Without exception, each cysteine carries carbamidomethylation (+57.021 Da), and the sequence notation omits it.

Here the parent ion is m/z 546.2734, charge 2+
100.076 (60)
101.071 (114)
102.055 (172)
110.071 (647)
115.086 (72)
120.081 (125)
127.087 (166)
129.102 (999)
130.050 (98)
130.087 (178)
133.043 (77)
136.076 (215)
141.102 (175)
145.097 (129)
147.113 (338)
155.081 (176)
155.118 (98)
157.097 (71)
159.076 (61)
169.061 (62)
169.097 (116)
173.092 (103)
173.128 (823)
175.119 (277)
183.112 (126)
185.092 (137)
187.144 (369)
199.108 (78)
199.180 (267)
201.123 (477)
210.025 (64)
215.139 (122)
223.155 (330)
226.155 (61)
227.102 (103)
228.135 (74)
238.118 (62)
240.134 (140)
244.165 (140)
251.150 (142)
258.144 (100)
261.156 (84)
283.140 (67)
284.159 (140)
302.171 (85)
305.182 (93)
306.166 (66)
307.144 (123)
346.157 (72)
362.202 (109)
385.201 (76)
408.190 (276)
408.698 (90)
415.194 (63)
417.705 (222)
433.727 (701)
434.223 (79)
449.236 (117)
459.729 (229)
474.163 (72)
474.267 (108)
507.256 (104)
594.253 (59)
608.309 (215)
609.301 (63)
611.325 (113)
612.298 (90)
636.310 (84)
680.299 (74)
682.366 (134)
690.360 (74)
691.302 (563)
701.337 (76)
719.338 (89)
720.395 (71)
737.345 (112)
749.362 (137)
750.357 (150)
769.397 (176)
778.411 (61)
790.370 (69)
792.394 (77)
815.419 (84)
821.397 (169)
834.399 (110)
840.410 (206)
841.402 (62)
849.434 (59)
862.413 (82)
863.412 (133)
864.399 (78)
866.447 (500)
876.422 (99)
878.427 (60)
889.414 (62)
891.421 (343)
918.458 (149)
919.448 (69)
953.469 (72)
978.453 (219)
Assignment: TVTVPCESAK, 99%
PTMs: only the fixed ones; Monoisotopic mass: 1090.5329 Da; Precursor mass error: -0.6 ppm; Matched intensity: 29%; Cleavages seen: 7 of 9; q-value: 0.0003; Source protein: Uncharacterized protein (DPMN_035617, A0A9D4RKR2); Position in protein: 246-255; Precursor neutral mass: 1090.532 Da; Order taken from the database: T1-V2, S8-A9
Labelled peaks:
y1-H2O 129.10
a2 173.13
y6 691.30
b2 201.12
y8 891.42
y1 147.11
y1-NH3 130.09
imm. E 102.06
b3-H2O 284.16
b2-H2O 183.11
y3 305.18
b3 302.17
y4 434.22
imm. C(cam) 133.04
PCES internal 474.16
y6^2 346.16
y7 790.37
y5 594.25
Likely co-fragmented peptide: LLPSAHAVER (2+, m/z 546.81): y1 175.12, y4 474.27, y5 611.33, y6 682.37, y7 769.40, y8 866.45

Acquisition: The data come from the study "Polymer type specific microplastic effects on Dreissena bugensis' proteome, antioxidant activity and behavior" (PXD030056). The biological source of the sample is Dreissena rostriformis bugensis. Sample conditions: material: digestive gland. The digestion used trypsin. The spectra were recorded on Q Exactive HF-X.